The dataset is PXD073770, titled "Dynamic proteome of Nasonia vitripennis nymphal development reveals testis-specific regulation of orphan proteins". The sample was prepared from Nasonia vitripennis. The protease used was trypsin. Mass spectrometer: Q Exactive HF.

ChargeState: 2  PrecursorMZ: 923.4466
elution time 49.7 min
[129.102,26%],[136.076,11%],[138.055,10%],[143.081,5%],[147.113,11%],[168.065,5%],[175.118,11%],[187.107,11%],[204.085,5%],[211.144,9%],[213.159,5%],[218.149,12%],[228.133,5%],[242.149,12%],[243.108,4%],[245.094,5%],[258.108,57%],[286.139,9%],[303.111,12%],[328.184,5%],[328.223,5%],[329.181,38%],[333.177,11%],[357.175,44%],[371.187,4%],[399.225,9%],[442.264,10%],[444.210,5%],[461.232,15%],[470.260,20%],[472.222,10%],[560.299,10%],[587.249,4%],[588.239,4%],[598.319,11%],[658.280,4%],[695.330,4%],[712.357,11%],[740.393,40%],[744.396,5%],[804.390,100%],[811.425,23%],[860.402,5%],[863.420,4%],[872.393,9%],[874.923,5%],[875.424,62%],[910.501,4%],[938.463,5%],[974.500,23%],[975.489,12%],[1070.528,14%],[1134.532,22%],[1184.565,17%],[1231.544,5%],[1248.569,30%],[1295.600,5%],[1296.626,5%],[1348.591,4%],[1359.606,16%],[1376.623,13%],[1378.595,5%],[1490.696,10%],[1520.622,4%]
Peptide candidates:
  AADVLQNC[+57.0215]VAPM[+15.9949]VQDAK 0.99
Modified residues: carbamidomethylation on C8 and oxidation on M12
Molecular formula: C76H128N22O27S2
Monoisotopic mass: 1844.8761 Da
Share of listed intensity explained: 82%
Bond coverage: 14 of 16
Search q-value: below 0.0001
Neutral mass: 1844.879 Da
Residues the ladder does not order: P11-M12
Assigned peaks: y1 (147.113); y2 (218.149); y3 (333.177); y4 (461.232); y5 (560.299); y7 (804.390); y8 (875.424); y9 (974.500); y10 (1134.532); y11 (1248.569); y12 (1376.623); b2 (143.081); b3 (258.108); b4 (357.175); b5 (470.260); b6 (598.319); b7 (712.357); b8 (872.393); y1-H2O (129.102); y4-NH3 (444.210); y7-CH4SO (740.393); y8-CH4SO (811.425); y9-CH4SO (910.501); y10-CH4SO (1070.528); y11-CH4SO (1184.565); y11-NH3 (1231.544); y12-NH3 (1359.606); b7-NH3 (695.330); a4 (329.181); a5 (442.264); internal VL (213.159); internal VQ (228.133); internal LQ (242.149); internal QN (243.108); internal PM[+15.9949] (245.094); internal ADV (286.139); internal DVL (328.184); internal ADVL (399.225); internal PM[+15.9949]VQ (472.222); internal PM[+15.9949]VQD (587.249)